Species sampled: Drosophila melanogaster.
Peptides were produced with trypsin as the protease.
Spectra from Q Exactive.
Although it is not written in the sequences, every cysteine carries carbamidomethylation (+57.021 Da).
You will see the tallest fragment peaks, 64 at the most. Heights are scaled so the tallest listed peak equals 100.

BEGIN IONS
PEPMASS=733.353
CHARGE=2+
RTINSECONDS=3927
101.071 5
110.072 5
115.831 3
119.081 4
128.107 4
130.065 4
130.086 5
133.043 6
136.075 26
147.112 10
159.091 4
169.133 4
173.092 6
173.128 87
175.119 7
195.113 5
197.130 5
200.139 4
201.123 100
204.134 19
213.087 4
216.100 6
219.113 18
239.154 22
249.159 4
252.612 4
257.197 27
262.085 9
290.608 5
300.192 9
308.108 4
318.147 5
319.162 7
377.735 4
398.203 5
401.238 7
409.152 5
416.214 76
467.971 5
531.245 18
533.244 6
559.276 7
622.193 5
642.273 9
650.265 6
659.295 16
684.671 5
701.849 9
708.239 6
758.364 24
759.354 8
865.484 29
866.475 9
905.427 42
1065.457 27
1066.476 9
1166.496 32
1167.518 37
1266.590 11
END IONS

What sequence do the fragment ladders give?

Precursor at m/z 733.353 and 2+, hence neutral mass 1464.691 Da.

Stepping through the y ions from the C-terminus, beginning from water plus a proton (19.018):
y1 147.112: +128.094 = K
y2 204.134: +57.022 = G
y3 319.162: +115.028 = possibly D
y4 416.214: +97.052 = P
y5 531.245: +115.031 = D
y6 659.295: +128.050 = Q
y7 758.364: +99.069 = V
y8 905.427: +147.063 = F
y9 1065.457: +160.030 = C(+57.02)
y10 1166.496: +101.039 = T
Final y -> MH+: 299.20 = a stretch that the mass alone does not identify

Reading from the N-terminal end, the b series starts at a proton (1.007):
b2 201.123: +200.116 = possibly L/I + S, or T + V (order not shown)
b3 300.192: +99.069 = V
b4 401.238: +101.046 = T

Partial sequence: (200.116 Da)VTCFVQDP(115.028 Da)GK.

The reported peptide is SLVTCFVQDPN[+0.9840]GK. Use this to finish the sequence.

200.116 Da is SL, whose residues add up to 200.116.
115.028 Da is N[+0.9840], whose residues add up to 115.027.
The whole peptide comes to 1464.692 Da, against 1464.691 measured.

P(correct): 0.99
Annotation: b2 at 201.123, a2 at 173.128, y4 at 416.214, y8 at 905.427, y10 at 1166.496, y9 at 1065.457, y7 at 758.364, y2 at 204.134, y5 at 531.245, y6 at 659.295, y1 at 147.112, b3 at 300.192, y6-NH3 at 642.273, internal TC at 262.085, y3 at 319.162, b4 at 401.238, imm C(cam) at 133.043, y9++ at 533.244, internal TCF at 409.152, y4-H2O at 398.203, imm Q at 101.071, y1-NH3 at 130.086, internal DP at 213.087, internal CF at 308.108